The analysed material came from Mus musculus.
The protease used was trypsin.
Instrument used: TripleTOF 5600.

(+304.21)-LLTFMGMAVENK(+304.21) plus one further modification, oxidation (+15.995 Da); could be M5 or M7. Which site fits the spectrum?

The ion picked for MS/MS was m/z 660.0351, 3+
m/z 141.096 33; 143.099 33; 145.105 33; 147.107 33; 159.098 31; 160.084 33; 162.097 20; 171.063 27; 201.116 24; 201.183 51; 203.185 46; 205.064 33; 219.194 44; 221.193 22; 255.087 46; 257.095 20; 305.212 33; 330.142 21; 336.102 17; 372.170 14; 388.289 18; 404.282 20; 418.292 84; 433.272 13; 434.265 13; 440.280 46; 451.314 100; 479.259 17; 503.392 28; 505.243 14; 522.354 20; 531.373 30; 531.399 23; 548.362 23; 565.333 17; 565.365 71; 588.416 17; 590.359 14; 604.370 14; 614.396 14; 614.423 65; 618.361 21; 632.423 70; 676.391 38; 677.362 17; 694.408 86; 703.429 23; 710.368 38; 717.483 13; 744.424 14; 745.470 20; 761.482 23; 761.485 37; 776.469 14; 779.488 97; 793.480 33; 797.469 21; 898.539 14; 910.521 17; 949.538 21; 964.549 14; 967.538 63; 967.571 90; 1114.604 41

Localized to M7: (+304.21)-LLTFMGM(+15.99)AVENK(+304.21). Placement on M7 fits b5 at 910.521 and b6 at 967.571; placement on M5 does not.

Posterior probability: 99%
Peak annotations: [(205.064, "internal GM(+15.99)"), (305.212, "intact tag"), (336.102, "internal MGM(+15.99)"), (418.292, "b1"), (451.314, "y1"), (503.392, "a2"), (531.373, "b2"), (565.365, "y2"), (614.423, "b3-H2O"), (632.423, "b3"), (676.391, "y3-H2O"), (677.362, "y3-NH3"), (694.408, "y3"), (761.485, "b4-H2O"), (779.488, "b4"), (793.480, "y4"), (910.521, "b5"), (949.538, "b6-H2O"), (967.571, "b6"), (1114.604, "b7")]